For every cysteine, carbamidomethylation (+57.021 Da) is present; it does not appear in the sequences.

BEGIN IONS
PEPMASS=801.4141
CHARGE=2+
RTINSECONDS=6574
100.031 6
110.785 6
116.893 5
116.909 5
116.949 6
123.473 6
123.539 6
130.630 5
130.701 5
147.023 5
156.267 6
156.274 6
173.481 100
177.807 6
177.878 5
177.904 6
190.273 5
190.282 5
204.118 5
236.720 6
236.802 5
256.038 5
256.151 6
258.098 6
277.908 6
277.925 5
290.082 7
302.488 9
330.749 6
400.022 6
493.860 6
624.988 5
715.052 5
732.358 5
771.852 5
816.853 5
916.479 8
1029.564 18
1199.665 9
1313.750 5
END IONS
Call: CEIGLIALAEEVER
Certainty: strong, 90%
Explained intensity: 14%
Bonds covered: 5 of 13
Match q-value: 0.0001
Organism: Nitratidesulfovibrio vulgaris
Labelled peaks: y9 = 1029.564, y11 = 1199.665, y8 = 916.479, b2 = 290.082, y6 = 732.358

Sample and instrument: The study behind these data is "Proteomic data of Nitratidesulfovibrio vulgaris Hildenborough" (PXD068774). Sampled organism(s): Nitratidesulfovibrio vulgaris str. Hildenborough. Sample conditions: strain: Hildenborough DSM 644; material: whole cell pellet; treatment: no sulfamethoxazole; dose: 0 µM; medium: hydrogen, acetate, sulfate; time: day 31, late stationary phase; extract: tryptic digest of crude extract. Proteins were subjected to digestion with trypsin. Which instrument and fragmentation? Orbitrap Fusion and HCD.